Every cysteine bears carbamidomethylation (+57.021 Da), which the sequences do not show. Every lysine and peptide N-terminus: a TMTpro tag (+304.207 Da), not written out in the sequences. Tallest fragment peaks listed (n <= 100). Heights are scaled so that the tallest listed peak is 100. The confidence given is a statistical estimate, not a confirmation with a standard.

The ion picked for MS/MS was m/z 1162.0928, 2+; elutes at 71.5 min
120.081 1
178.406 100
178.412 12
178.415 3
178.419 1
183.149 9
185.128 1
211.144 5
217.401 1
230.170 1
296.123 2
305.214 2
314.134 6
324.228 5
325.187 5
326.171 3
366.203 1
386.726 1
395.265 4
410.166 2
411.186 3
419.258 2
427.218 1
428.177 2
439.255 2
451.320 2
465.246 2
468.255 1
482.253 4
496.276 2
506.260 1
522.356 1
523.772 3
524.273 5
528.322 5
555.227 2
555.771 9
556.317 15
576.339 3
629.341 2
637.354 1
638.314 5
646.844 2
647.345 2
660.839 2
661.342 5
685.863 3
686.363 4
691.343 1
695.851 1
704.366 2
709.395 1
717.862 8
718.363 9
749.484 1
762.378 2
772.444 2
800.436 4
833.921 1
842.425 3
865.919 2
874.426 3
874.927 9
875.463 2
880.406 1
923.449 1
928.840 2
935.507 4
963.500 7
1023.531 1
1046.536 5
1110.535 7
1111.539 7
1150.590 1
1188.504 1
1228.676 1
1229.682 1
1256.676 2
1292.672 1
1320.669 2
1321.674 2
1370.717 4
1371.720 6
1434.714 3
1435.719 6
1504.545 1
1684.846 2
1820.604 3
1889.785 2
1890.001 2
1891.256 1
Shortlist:
1) NHPFYM(ox)PLNPTDPLLAY (confidence 99%)
Molecular formula: C103[13C]7H160N22[15N]2O29S; Precursor mass error: +1.3 ppm; Explained intensity: 29%; Bonds covered: 9 of 16; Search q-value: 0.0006; Source protein: Arginine-glutamic acid dipeptide repeats protein (RERE, Q9P2R6); Position in protein: 1271-1287; Cleavage: one end was not made by the enzyme; Residues the ladder does not order: P3-F4, P7-L8, P10-D12, P13-L14, L15-Y17
Explained peaks: 556.317 = b2, 718.363 = b9++ 13C, 717.862 = b9++, 1111.539 = b6 13C, 1110.535 = b6, 963.500 = b5, 1371.720 = b9-CH4SO 13C, 1046.536 = b6-CH4SO, 528.322 = a2, 1370.717 = b9-CH4SO, 935.507 = a5, 800.436 = b4, 1434.714 = b9, 874.426 = b12++, 576.339 = y5, 1256.676 = b8-CH4SO, 1321.674 = b8 13C, 419.258 = b1, 660.839 = b8++, 772.444 = a4, 305.214 = whole tag, 865.919 = b12-NH3++, 1320.669 = b8, 120.081 = imm. F, 366.203 = y3, 1292.672 = a8

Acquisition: Source organism: Homo sapiens. The protease used was trypsin. The fragmentation method was HCD, and the measurements were made on Orbitrap Fusion Lumos.